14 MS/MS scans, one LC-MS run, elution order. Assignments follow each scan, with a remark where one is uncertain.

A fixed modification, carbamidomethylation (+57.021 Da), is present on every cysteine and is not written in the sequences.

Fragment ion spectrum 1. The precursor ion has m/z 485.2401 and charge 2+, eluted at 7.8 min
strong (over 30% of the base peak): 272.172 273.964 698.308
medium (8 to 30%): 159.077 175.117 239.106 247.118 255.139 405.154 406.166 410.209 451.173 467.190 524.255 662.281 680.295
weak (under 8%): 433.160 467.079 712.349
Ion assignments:
272.172 → y2+
698.308 → b7+
680.295 → b7-H2O+
175.117 → y1+
159.077 → b2+
524.255 → y4+
712.349 → y6+
ID: GTVSTHDPR
Probability correct: 99%
Precursor mass error: -2.0 ppm
Cleavages seen: 5 of 8
Precursor neutral mass: 968.466 Da

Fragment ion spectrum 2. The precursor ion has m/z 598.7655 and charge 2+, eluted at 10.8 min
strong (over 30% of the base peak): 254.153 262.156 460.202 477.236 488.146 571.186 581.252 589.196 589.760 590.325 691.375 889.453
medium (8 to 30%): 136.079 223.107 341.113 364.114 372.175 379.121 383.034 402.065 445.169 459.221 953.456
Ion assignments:
590.325 → y5+
477.236 → y4+
589.760 → p-H2O++
488.146 → b4-H2O+
691.375 → y6+
262.156 → y2+
589.196 → b5-H2O+
341.113 → b3-H2O+
ID: ENDM(+15.99)TLNTSR
Probability correct: 90%
Precursor mass error: +2.1 ppm
Cleavages seen: 4 of 9
Precursor neutral mass: 1195.516 Da

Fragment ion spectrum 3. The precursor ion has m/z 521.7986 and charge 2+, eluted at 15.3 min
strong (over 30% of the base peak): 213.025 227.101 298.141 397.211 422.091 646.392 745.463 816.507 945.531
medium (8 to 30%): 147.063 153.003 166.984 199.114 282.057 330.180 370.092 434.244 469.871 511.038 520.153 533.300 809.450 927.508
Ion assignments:
816.507 → y8+
646.392 → y6+
298.141 → b3+
227.101 → b2+
397.211 → b4+
945.531 → y9+
745.463 → y7+
434.244 → y4+
533.300 → y5+
330.180 → y3-NH3+
927.508 → y9-H2O+
ID: PEAVIVSTAR
Probability correct: 99%
Precursor mass error: +0.8 ppm
Cleavages seen: 6 of 9
Precursor neutral mass: 1041.583 Da

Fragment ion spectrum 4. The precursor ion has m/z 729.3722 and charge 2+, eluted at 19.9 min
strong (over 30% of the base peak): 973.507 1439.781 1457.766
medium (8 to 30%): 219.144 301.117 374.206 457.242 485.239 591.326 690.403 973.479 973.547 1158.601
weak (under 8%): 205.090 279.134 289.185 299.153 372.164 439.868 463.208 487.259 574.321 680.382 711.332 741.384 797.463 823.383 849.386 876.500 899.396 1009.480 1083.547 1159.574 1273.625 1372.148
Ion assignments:
973.507 → y9+
485.239 → b5+
591.326 → y5+
1158.601 → y11+
690.403 → y6+
301.117 → int. DGQ
457.242 → a5+
1273.625 → y12+
487.259 → y9++
1083.547 → y10-H2O+
ID: IADGQPGEVTMALR
Probability correct: 90%
Precursor mass error: -3.1 ppm
Cleavages seen: 5 of 13
Precursor neutral mass: 1456.730 Da

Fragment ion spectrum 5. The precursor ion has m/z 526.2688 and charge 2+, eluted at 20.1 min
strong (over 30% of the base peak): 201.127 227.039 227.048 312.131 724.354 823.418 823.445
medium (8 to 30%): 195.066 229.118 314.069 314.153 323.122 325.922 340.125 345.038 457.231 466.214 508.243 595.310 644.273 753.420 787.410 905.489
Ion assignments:
823.418 → y7+
724.354 → y6+
595.310 → y5+
229.118 → b2+
457.231 → b4+
ID: DIVEYVADK
Probability correct: 90%
Precursor mass error: -0.3 ppm
Cleavages seen: 3 of 8
Precursor neutral mass: 1050.523 Da

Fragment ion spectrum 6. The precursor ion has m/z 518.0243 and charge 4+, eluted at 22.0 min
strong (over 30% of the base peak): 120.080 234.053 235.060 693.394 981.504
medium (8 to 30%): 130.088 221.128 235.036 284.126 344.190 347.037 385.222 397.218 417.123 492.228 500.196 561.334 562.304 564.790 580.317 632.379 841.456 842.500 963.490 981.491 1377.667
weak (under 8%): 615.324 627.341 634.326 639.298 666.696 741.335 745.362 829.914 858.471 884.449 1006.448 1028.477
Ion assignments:
981.504 → y9+
120.080 → imm F
693.394 → b7+
580.317 → b6+
130.088 → y1-NH3+
284.126 → int. PGE
564.790 → y10++
963.490 → y9-H2O+
561.334 → y5+
562.304 → b6-H2O+
634.326 → y17+++
829.914 → y15-NH3++
884.449 → y8+
ID: APKPGELFTFPDHAATLEK
Probability correct: 90%
Precursor mass error: +2.5 ppm
Cleavages seen: 7 of 18
Precursor neutral mass: 2068.068 Da

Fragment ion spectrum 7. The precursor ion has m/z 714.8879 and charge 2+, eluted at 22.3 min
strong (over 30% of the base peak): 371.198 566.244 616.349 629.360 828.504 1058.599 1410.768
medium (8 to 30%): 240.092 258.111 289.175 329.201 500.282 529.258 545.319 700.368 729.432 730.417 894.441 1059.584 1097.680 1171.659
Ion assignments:
1058.599 → y9+
616.349 → y5+
828.504 → y7+
371.198 → b3+
729.432 → y6+
258.111 → b2+
ID: QEITEVIALQER
Probability correct: 90%
Precursor mass error: -0.5 ppm
Cleavages seen: 5 of 11
Precursor neutral mass: 1427.761 Da

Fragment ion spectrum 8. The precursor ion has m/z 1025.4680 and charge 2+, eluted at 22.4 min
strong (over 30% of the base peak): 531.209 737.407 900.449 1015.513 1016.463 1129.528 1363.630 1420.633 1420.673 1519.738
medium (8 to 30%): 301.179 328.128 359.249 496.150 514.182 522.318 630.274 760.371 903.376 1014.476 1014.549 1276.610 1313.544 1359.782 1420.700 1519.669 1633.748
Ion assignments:
1016.463 → p-H2O++
1420.633 → y14+
737.407 → y7+
900.449 → y8+
1129.528 → y11+
1519.738 → y15+
531.209 → b5+
1363.630 → y13+
359.249 → y3+
514.182 → b5-NH3+
630.274 → b6+
1276.610 → y12+
760.371 → y15++
903.376 → b9-H2O+
1313.544 → b13+
ID: QTDADVGSFDGGYGSAYLAR
Probability correct: 90%
Precursor mass error: +6.8 ppm
Cleavages seen: 8 of 19
Precursor neutral mass: 2048.921 Da

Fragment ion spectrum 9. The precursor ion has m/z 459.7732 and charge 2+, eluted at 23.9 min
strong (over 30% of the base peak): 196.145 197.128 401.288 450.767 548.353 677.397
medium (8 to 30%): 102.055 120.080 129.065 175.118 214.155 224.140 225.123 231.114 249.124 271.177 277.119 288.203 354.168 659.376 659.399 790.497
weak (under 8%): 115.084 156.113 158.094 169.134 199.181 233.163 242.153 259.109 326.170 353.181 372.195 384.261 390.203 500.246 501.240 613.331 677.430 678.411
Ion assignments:
677.397 → y5+
450.767 → p-H2O++
548.353 → y4+
401.288 → y3+
288.203 → y2+
175.118 → y1+
120.080 → imm F
214.155 → a2+
249.124 → int. EF-CO
277.119 → int. EF
271.177 → y2-NH3+
354.168 → b3-NH3+
224.140 → b2-H2O+
790.497 → y6+
225.123 → b2-NH3+
102.055 → imm E
659.399 → y5-H2O+
501.240 → b4-NH3+
613.331 → b5-H2O+
500.246 → b4-H2O+
353.181 → b3-H2O+
390.203 → int. IEF
158.094 → y1-NH3+
259.109 → int. EF-H2O
384.261 → y3-NH3+
242.153 → b2+
372.195 → int. IEF-H2O
ID: QIEFLIR
Probability correct: 99%
Precursor mass error: -1.7 ppm
Cleavages seen: 6 of 6
Precursor neutral mass: 917.532 Da

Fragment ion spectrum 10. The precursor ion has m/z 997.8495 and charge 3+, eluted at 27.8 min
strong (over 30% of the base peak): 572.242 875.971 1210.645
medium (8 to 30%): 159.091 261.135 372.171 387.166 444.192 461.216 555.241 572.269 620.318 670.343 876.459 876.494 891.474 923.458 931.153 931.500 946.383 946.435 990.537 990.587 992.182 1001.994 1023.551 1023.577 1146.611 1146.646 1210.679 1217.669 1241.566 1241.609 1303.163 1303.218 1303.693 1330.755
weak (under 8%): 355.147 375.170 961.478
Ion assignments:
1210.645 → y24++
875.971 → y18++
572.242 → b5+
1023.577 → y21++
1241.609 → b11+
444.192 → b4+
1146.646 → y12+
1217.669 → y13+
891.474 → y9+
990.537 → y10+
931.153 → y27+++
159.091 → imm W
387.166 → b3+
620.318 → y6+
923.458 → b17++
1330.755 → y14+
992.182 → p-NH3+++
1303.163 → y26++
ID: AEWGQPNYPVVPGHEIAGVVTAVGSEVTK
Probability correct: 90%
Precursor mass error: +4.3 ppm
Cleavages seen: 12 of 28
Precursor neutral mass: 2990.527 Da

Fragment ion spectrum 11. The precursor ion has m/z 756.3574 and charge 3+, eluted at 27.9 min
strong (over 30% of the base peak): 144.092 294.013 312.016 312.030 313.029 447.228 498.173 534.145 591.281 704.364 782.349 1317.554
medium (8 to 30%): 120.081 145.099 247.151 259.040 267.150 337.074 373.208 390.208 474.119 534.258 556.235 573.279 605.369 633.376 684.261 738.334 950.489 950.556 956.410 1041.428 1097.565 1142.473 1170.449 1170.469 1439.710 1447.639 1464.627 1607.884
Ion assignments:
591.281 → y7+
447.228 → y5+
1317.554 → b11+
704.364 → y8+
1464.627 → b12+
534.258 → y6+
1170.469 → b10+
950.489 → y10+
1142.473 → a10+
1097.565 → y11+
120.081 → imm F
390.208 → y4+
573.279 → y7-H2O+
ID: YIEEM(+15.99)GGM(+15.99)NIFFVLGSGGSAR
Probability correct: 90%
Precursor mass error: +4.6 ppm
Cleavages seen: 8 of 20
Precursor neutral mass: 2266.050 Da

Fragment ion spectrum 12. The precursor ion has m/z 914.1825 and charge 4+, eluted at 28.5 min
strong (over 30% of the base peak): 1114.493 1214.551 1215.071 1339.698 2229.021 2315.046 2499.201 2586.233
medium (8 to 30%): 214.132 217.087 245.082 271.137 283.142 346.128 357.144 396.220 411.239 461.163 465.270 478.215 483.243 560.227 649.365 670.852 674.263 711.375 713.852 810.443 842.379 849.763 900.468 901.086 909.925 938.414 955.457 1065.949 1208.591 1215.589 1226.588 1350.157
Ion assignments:
2315.046 → y22+
1114.493 → y21++
2499.201 → y24+
2586.233 → y25+
1214.551 → y23++
1339.698 → b13+
560.227 → b5+
1226.588 → b12+
1208.591 → b12-H2O+
674.263 → b6+
842.379 → y16-H2O++
955.457 → b9+
938.414 → b9-NH3+
283.142 → int. NPA
909.925 → p-NH3++++
810.443 → y8+
217.087 → a2+
245.082 → b2+
346.128 → b3+
461.163 → b4+
649.365 → y6-NH3+
1350.157 → y26++
ID: DETDVNPAILSALSPNADENHDFFSGSGSSYVIGK
Probability correct: 60%
Alternative assignments: none of these, 40%
Precursor neutral mass: 3652.701 Da

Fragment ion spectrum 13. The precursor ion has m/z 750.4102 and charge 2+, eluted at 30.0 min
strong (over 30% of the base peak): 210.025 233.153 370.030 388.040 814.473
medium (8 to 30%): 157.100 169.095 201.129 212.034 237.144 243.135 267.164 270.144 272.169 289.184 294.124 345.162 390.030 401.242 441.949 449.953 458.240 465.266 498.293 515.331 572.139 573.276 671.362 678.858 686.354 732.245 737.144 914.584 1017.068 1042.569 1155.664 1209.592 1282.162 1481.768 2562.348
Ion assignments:
814.473 → y8+
1042.569 → y10+
671.362 → y12++
458.240 → b4+
345.162 → b3+
1155.664 → y11+
686.354 → b6+
573.276 → b5+
289.184 → y3+
ID: SAWLDIPSLVEAAK
Probability correct: 90%
Precursor mass error: +1.8 ppm
Cleavages seen: 6 of 13
Precursor neutral mass: 1498.806 Da

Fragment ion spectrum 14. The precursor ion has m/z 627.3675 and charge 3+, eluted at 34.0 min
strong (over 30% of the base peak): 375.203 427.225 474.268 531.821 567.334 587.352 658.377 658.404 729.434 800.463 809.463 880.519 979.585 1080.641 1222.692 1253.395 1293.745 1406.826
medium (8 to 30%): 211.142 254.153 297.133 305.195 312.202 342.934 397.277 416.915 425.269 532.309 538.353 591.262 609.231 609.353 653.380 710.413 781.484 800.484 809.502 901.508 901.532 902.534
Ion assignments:
880.519 → b9+
587.352 → y5+
729.434 → y7+
474.268 → y4+
658.377 → y6+
375.203 → y3+
809.463 → b8+
979.585 → b10+
1293.745 → b14+
1080.641 → b11+
800.463 → y8+
1222.692 → b13+
1406.826 → b15+
425.269 → b4+
901.508 → y9+
538.353 → b5+
710.413 → b7+
781.484 → a8+
653.380 → b6+
ID: TPLLLDGVAVTAAALVAER
Probability correct: 99%
Precursor mass error: +1.5 ppm
Cleavages seen: 13 of 18
Precursor neutral mass: 1879.081 Da

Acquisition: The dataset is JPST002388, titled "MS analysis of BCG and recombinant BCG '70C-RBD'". Recorded for this sample: organism: Mycobacterium bovis BCG; medium: Sauton medium; extract: SDS-PAGE gel band, in-gel trypsin digest. The protein sample was treated with trypsin for digestion. The mass spectrometer used for acquisition was TripleTOF 5600.